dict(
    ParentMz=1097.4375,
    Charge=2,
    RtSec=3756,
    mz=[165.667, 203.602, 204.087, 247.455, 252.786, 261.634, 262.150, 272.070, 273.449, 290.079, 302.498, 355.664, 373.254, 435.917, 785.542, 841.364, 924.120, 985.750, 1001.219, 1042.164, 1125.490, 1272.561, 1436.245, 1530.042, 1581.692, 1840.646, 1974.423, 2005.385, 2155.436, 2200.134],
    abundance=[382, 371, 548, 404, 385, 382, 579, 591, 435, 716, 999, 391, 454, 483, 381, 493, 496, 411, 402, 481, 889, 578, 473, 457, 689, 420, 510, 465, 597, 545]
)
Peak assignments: 262.150: y_2 +SR | 1125.490: y_9 | 1272.561: y_10 +F | 1581.692: y_13 +PPD | 290.079: b_2 +EC(+57.02) | 272.070: b_2-H2O
Proposed sequence: EC(+57.02)YC(+57.02)PPDFPSALYC(+57.02)D(+57.02)SR 0.35
Precursor neutral mass: 2192.860 Da

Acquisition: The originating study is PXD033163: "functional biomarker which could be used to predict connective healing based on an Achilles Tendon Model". Species: Homo sapiens. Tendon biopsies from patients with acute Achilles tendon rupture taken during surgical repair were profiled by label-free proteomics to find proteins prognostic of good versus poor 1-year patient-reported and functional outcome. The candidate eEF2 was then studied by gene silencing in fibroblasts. The sample: material: Achilles tendon biopsy; clinical group: acute Achilles tendon rupture; method: C18 nanoLC, Q Exactive HF, data-dependent HCD. Protein digestion was performed with trypsin. The spectra were recorded with HCD fragmentation.